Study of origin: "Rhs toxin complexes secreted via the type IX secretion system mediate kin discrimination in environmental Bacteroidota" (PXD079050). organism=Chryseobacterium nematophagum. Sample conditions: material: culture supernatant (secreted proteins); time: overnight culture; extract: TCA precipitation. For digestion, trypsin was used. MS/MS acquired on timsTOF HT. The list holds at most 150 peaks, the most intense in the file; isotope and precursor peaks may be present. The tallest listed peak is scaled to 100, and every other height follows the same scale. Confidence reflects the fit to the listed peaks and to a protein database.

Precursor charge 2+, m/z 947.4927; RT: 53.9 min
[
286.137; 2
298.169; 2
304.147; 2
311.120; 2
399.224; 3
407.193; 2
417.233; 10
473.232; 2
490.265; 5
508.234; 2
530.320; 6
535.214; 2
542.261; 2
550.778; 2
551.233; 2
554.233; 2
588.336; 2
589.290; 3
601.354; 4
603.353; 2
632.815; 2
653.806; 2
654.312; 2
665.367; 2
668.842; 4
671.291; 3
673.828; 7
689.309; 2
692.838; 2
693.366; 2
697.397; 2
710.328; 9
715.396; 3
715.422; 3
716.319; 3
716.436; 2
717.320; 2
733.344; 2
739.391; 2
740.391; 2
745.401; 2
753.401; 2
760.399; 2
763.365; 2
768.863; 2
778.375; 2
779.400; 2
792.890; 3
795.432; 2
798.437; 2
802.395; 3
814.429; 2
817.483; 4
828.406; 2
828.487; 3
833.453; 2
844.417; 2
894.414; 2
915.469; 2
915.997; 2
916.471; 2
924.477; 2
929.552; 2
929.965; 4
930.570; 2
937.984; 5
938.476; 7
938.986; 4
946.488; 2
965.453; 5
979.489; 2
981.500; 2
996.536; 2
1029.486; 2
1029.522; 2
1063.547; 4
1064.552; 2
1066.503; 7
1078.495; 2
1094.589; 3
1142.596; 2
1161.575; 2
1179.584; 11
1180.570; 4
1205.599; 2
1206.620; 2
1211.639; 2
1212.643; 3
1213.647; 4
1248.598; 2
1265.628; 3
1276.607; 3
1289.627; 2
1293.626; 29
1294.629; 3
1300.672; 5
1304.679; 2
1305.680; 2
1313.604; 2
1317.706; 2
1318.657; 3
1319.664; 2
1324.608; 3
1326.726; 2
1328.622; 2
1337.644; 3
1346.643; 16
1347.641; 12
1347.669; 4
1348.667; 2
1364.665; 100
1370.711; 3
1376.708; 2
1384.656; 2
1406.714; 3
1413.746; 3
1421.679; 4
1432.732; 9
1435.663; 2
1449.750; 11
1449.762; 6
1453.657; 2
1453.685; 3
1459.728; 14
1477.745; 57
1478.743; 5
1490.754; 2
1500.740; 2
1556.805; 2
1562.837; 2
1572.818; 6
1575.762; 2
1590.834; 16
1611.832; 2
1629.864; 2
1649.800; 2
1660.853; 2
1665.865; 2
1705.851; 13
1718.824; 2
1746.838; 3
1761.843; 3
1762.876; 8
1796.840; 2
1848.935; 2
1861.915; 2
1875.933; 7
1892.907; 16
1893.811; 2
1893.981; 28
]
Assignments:
  304.147 y3 +DGI
  417.233 y4 +I
  530.320 y5 +I
  601.354 y6 +A
  715.396 y7 +N
  828.487 y8 +L
  1629.864 y16
  407.193 b4
  554.233 b5 +M[Oxidation]
  710.328 b6 +R
  894.414 b8 +PS
  965.453 b9 +A
  1066.503 b10 +T
  1179.584 b11 +L
  1293.626 b12 +N
  1364.665 b13 +A
  1477.745 b14 +I
  1590.834 b15 +I
  1705.851 b16 +D
  1762.876 b17 +G
  286.137 y3-H2O
  399.224 y4-H2O
  697.397 y7-H2O
  1611.832 y16-H2O
  1161.575 b11-H2O
  1276.607 b12-NH3
  1300.672 b13-CH4SO
  1346.643 b13-H2O
  673.828 b13-H2O²⁺
  1413.746 b14-CH4SO
  1459.728 b14-H2O
  1572.818 b15-H2O
  844.417 b16-H2O²⁺
  1265.628 a12
  1449.750 a14
  1562.837 a15
  938.476 p-H2O²⁺
  1893.981 p
  938.986 p-H2O²⁺ isotope
  1294.629 b12 isotope
  1347.641 b13-H2O isotope
  1478.743 b14 isotope
ID: TYAAM[Oxidation]RPSATLNAIIDGI - confident
Modified residues: oxidation on M5 | Chemical formula: C82H136N22O27S | Mass error: +2.2 ppm | Matched intensity: 61% | Cleavages seen: 14 of 17 | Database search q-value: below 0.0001 | Measured neutral mass: 1892.971 Da | Order taken from the database: T1-Y2, P7-S8
Likely co-fragmented peptide: DLFSDDSNALTLINQTK (2+), giving y4 490.265, y6 716.436, y7 817.483, y12 1317.706, y13 1432.732